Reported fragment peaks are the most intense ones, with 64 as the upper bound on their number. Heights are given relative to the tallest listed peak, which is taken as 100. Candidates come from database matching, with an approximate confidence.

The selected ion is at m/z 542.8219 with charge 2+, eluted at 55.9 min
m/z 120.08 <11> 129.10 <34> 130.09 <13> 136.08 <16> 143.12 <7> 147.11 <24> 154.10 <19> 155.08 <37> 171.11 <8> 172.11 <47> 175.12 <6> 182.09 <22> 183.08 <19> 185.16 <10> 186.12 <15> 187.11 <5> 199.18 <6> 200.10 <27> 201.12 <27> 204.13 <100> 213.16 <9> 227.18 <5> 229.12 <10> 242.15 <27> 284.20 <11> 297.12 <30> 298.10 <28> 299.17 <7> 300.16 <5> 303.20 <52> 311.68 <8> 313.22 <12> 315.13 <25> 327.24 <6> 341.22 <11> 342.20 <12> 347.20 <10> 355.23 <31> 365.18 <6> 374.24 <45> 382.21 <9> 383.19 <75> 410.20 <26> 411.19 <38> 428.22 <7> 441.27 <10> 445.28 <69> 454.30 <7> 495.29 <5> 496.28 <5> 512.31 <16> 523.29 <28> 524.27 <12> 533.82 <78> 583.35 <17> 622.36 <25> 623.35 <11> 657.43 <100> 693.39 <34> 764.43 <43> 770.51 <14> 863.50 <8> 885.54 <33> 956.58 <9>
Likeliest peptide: QADIIVAAVGK
Est. probability: 99%
Could also be: nothing close
Modified residues: none | Elemental formula: C48H85N13O15 | Explained intensity: 81% | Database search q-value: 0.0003
Labelled peaks: [(129.10, "y1-H2O"), (130.09, "y1-NH3"), (143.12, "int. VA-CO"), (147.11, "y1"), (171.11, "int. VA"), (172.11, "a2"), (182.09, "b2-H2O"), (183.08, "b2-NH3"), (185.16, "int. IV-CO"), (186.12, "y2-H2O"), (187.11, "y2-NH3"), (199.18, "int. II-CO"), (200.10, "b2"), (201.12, "int. DI-CO"), (204.13, "y2"), (213.16, "int. IV"), (227.18, "int. II"), (229.12, "int. DI"), (242.15, "int. VAA"), (284.20, "int. IVA"), (297.12, "b3-H2O"), (298.10, "b3-NH3"), (299.17, "int. AAVG"), (300.16, "int. ADI"), (303.20, "y3"), (315.13, "b3"), (341.22, "int. VAAV"), (342.20, "int. DII"), (355.23, "int. IVAA"), (374.24, "y4"), (410.20, "b4-H2O"), (411.19, "b4-NH3"), (428.22, "b4"), (441.27, "int. DIIV"), (445.28, "y5"), (523.29, "b5-H2O"), (524.27, "b5-NH3"), (533.82, "parent-H2O(2+)"), (622.36, "b6-H2O"), (657.43, "y7"), (693.39, "b7-H2O"), (764.43, "b8-H2O"), (770.51, "y8"), (863.50, "b9-H2O"), (885.54, "y9"), (956.58, "y10")]

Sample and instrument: Proteins were subjected to digestion with trypsin. The peptide ions were fragmented by HCD; the mass spectrometer was Orbitrap Exploris 480.